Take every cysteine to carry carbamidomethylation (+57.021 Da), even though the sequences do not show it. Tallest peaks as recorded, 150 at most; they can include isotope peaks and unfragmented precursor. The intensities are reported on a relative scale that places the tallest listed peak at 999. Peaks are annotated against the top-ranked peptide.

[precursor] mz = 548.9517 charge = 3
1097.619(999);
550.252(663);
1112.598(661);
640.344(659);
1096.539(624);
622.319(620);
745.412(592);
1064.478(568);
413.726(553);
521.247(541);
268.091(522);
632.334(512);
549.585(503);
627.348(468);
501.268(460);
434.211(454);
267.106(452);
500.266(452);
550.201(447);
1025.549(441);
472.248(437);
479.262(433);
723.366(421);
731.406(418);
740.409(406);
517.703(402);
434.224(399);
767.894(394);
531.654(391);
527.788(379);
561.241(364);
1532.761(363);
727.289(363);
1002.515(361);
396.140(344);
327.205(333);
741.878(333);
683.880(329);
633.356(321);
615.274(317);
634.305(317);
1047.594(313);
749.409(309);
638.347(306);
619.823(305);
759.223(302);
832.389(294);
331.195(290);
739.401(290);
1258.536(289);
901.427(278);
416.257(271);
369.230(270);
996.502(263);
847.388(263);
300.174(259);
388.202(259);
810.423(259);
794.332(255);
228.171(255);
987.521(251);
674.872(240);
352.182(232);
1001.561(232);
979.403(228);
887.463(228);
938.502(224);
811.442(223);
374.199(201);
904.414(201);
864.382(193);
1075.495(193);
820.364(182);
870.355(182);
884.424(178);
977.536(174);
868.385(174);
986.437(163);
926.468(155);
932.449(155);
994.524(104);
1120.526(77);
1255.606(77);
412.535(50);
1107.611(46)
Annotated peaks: 521.247 [b(5)], 622.319 [y(5)-H2O], 640.344 [y(5)], 674.872 [y(13)-H2O++], 683.880 [y(13)++], 739.401 [y(6)], 749.409 [y(14)++], 938.502 [y(8)], 987.521 [b(10)-H2O], 1025.549 [y(9)]
Putative peptide: FMGKGVSQAVEHINK
Conf.: 0.90
Alternative assignments: none found
Calculated mass: 1643.8454 Da
Precursor mass error: -7.3 ppm
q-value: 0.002

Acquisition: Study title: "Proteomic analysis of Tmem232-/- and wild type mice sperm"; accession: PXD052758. Sample from Mus musculus. Conditions of this sample: material: sperm from caudal epididymis; time: 8 weeks old; multiplexed genotypes: Tmem232 knockout and wild type. Digestion: trypsin. Measurements were performed with timsTOF Pro as the instrument. Multiply charged fragments may be listed at their singly charged m/z, since the data were charge-deconvoluted.